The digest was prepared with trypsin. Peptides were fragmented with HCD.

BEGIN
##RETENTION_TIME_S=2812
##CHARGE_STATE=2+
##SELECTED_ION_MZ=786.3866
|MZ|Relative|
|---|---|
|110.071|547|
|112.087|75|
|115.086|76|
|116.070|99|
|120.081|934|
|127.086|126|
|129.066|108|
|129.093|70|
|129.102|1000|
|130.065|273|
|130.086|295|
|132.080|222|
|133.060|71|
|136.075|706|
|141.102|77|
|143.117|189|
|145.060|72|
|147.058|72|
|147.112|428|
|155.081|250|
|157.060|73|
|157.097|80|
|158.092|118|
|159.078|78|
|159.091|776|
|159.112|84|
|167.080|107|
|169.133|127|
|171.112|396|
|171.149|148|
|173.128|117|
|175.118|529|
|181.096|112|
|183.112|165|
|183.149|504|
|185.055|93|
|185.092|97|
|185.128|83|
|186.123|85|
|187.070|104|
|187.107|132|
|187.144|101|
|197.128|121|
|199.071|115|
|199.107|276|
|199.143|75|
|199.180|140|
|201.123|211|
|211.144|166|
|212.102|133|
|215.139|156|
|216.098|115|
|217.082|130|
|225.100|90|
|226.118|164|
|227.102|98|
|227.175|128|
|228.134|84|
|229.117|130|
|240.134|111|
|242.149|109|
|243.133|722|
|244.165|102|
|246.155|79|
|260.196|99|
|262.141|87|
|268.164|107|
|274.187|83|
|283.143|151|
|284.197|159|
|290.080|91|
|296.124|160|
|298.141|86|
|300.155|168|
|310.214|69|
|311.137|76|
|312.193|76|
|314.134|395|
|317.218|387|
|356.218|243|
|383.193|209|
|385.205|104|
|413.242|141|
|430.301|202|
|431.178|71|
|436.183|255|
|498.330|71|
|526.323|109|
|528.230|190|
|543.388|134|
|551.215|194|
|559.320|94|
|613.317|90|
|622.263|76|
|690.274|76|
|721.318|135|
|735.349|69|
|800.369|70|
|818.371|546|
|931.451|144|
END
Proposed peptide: IPTDVDLPGIDC[+71.0371]DK (prob. 90%)
Mods: propionamide on C12
Matched intensity: 22%
Fragment matches: 129.102 (y1-H2O), 130.086 (y1-NH3), 147.112 (y1), 183.149 (a2), 211.144 (b2), 262.141 (y2), 284.197 (a3), 312.193 (b3), 436.183 (y3), 551.215 (y4), 721.318 (y6), 800.369 (y7-H2O), 818.371 (y7), 931.451 (y8)